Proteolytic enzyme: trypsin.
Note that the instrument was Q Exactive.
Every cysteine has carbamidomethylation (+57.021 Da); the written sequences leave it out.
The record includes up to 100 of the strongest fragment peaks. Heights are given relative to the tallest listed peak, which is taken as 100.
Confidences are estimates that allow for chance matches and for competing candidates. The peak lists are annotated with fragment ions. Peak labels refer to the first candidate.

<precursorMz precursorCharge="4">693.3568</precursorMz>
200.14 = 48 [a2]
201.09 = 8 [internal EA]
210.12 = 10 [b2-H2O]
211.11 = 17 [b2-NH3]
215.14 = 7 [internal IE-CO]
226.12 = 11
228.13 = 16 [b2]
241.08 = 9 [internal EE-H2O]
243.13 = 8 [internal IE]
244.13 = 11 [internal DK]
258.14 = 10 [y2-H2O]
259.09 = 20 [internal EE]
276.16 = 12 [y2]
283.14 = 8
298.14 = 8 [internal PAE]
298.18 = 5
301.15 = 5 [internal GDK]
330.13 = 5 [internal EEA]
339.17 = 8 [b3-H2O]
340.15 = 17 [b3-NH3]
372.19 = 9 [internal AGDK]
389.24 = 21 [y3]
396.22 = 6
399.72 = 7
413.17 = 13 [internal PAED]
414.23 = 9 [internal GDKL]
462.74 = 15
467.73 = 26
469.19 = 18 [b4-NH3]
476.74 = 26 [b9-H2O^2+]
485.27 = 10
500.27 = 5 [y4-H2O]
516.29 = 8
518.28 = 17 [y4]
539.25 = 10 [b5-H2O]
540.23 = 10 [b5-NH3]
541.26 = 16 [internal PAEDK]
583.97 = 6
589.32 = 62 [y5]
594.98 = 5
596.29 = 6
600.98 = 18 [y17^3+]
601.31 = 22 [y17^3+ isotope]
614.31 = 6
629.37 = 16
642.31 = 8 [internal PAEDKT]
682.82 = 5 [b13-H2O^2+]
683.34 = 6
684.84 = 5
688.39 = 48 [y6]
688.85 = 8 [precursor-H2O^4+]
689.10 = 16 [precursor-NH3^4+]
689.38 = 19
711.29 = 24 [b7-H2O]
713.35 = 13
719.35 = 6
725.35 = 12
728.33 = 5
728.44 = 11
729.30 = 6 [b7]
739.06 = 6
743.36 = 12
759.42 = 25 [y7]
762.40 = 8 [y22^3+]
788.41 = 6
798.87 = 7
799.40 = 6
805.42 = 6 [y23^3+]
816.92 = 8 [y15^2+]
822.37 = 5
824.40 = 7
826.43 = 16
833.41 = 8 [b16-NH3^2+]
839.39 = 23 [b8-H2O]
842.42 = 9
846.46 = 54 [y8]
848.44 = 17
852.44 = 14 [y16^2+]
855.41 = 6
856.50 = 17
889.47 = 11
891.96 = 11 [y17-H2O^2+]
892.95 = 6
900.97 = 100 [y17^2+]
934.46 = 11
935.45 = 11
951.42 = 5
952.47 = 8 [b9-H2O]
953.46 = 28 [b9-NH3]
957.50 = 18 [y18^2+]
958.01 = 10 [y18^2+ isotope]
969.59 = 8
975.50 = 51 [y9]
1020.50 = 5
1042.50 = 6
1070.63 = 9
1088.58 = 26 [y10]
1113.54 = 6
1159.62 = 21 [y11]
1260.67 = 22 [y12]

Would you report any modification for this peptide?
No, nothing to report.

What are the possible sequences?
QVEEAGDKLPAEDKTAIESAVAELEK
How sure: 0.99

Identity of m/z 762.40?
m/z 762.40: y22^3+, the last 22 residues (AGDKLPAEDKTAIESAVAELEK), charge 3+.

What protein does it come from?
Chaperone protein DnaK (dnaK, Q7N8Y4), residues 549 to 574.

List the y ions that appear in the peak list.
y2, y3, y4, y5, y6, y7, y8, y9, y10, y11, y12, y15, y16, y17, y18, y22 and y23.